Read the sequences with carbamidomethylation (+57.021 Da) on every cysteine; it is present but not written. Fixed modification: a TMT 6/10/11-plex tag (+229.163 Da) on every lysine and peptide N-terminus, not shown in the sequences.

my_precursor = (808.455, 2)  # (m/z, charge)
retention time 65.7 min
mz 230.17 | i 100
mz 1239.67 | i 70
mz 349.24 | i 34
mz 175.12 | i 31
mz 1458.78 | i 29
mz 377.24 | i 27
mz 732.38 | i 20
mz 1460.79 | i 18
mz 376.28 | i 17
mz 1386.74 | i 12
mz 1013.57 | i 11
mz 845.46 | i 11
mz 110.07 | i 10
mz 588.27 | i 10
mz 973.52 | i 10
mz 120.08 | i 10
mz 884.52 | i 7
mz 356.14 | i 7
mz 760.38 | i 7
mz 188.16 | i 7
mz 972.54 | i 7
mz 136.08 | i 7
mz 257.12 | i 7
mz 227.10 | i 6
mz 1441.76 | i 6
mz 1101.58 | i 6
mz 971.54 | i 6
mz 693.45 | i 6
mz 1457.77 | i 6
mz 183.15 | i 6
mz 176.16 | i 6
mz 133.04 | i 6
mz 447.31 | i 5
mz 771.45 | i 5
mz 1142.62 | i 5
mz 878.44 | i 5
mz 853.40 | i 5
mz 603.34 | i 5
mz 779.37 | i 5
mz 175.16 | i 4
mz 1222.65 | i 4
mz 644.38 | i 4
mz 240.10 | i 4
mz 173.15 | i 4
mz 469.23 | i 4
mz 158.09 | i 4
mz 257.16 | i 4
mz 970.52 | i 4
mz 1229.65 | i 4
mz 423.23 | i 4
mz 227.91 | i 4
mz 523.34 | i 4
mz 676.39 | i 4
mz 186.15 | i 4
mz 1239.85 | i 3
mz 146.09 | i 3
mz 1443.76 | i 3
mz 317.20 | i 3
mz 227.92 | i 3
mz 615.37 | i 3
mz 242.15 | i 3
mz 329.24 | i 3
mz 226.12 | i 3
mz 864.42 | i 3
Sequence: FPEEIQQQIVR, 0.99
Modifications: only the fixed ones; Formula: C70[13C]4H119N18[15N]O21; Theoretical neutral mass: 1614.8932 Da; Explained intensity: 61%; Bond coverage: 9 of 10; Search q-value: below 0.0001; From protein: AP-3 complex subunit sigma-2 (AP3S2, P59780); Position in protein: 23-33; Precursor neutral mass: 1614.895 Da; Residues the ladder does not order: I9-V10
Peak annotations:
mz 230.17 | i 100 | ion intact tag
mz 1239.67 | i 70 | ion y10+
mz 349.24 | i 34 | ion a1+
mz 175.12 | i 31 | ion y1+
mz 1458.78 | i 29 | ion ?
mz 377.24 | i 27 | ion b1+
mz 732.38 | i 20 | ion b4+
mz 1460.79 | i 18 | ion ?
mz 376.28 | i 17 | ion ?
mz 1386.74 | i 12 | ion ?
mz 1013.57 | i 11 | ion y8+
mz 845.46 | i 11 | ion b5+
mz 110.07 | i 10 | ion ?
mz 588.27 | i 10 | ion ?
mz 973.52 | i 10 | ion b6+
mz 120.08 | i 10 | ion imm. F
mz 884.52 | i 7 | ion y7+
mz 356.14 | i 7 | ion internal PEE
mz 760.38 | i 7 | ion ?
mz 188.16 | i 7 | ion ?
mz 972.54 | i 7 | ion ?
mz 136.08 | i 7 | ion ?
mz 257.12 | i 7 | ion internal QQ
mz 227.10 | i 6 | ion internal PE
mz 1441.76 | i 6 | ion ?
mz 1101.58 | i 6 | ion b7+
mz 971.54 | i 6 | ion ?
mz 693.45 | i 6 | ion ?
mz 1457.77 | i 6 | ion ?
mz 183.15 | i 6 | ion ?
mz 176.16 | i 6 | ion ?
mz 133.04 | i 6 | ion ?
mz 447.31 | i 5 | ion ?
mz 771.45 | i 5 | ion y6+
mz 1142.62 | i 5 | ion y9+
mz 878.44 | i 5 | ion ?
mz 853.40 | i 5 | ion ?
mz 603.34 | i 5 | ion b3+
mz 779.37 | i 5 | ion ?
mz 175.16 | i 4 | ion ?
mz 1222.65 | i 4 | ion y10-NH3+
mz 644.38 | i 4 | ion ?
mz 240.10 | i 4 | ion ?
mz 173.15 | i 4 | ion ?
mz 469.23 | i 4 | ion internal PEEI
mz 158.09 | i 4 | ion y1-NH3+
mz 257.16 | i 4 | ion y2-NH3+
mz 970.52 | i 4 | ion ?
mz 1229.65 | i 4 | ion b8+
mz 423.23 | i 4 | ion ?
mz 227.91 | i 4 | ion ?
mz 523.34 | i 4 | ion ?
mz 676.39 | i 4 | ion ?
mz 186.15 | i 4 | ion ?
mz 1239.85 | i 3 | ion ?
mz 146.09 | i 3 | ion ?
mz 1443.76 | i 3 | ion ?
mz 317.20 | i 3 | ion ?
mz 227.92 | i 3 | ion ?
mz 615.37 | i 3 | ion ?
mz 242.15 | i 3 | ion internal IQ
mz 329.24 | i 3 | ion ?
mz 226.12 | i 3 | ion ?
mz 864.42 | i 3 | ion ?

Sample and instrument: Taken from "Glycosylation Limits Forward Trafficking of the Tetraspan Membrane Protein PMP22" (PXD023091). The sample material stems from Homo sapiens. The protease here was trypsin. The data were collected using HCD fragmentation.